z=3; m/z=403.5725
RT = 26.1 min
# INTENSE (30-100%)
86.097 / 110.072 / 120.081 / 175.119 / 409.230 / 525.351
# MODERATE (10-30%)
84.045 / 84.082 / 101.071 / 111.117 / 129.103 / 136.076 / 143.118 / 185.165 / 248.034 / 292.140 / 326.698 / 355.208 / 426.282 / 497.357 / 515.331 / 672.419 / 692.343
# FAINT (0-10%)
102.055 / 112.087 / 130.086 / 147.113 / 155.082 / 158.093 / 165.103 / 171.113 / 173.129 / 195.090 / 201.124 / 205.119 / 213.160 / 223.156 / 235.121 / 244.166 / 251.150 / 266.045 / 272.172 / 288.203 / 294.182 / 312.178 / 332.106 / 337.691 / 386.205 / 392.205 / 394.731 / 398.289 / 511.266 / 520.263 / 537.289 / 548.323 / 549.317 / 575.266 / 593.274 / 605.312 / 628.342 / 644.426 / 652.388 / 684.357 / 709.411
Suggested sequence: RVVAVFQPHR - very strong, 99%
Theoretical neutral mass: 1207.6938 Da | Mass error: +1.5 ppm | Share of listed intensity explained: 44% | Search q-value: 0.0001 | Neutral mass: 1207.696 Da | Residues whose order the peaks leave open: R1-A4
Peaks accounted for:
| m/z | ion |
|---|---|
| 84.045 | imm(Q-NH3) |
| 101.071 | imm(Q) |
| 110.072 | imm(H) |
| 112.087 | imm(R-NH3) |
| 120.081 | b2-NH3 2+ |
| 158.093 | y1-NH3 |
| 175.119 | y1 |
| 205.119 | y3 2+ |
| 312.178 | y2 |
| 392.205 | y3-NH3 |
| 398.289 | a4 |
| 409.230 | y3 |
| 426.282 | b4 |
| 497.357 | a5 |
| 520.263 | y4-NH3 |
| 525.351 | b5 |
| 537.289 | y4 |
| 644.426 | a6 |
| 672.419 | b6 |
| 684.357 | y5 |

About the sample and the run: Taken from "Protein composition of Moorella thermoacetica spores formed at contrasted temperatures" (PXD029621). Organism of origin: Moorella thermoacetica ATCC 39073. Sample details: strain: ATCC 39073; material: spores; treatment: sporulation at 55 °C; medium: meat liver agar; extract: total spore protein extract. Proteins were digested with trypsin. Fragmentation: HCD; instrument: Exactive Plus.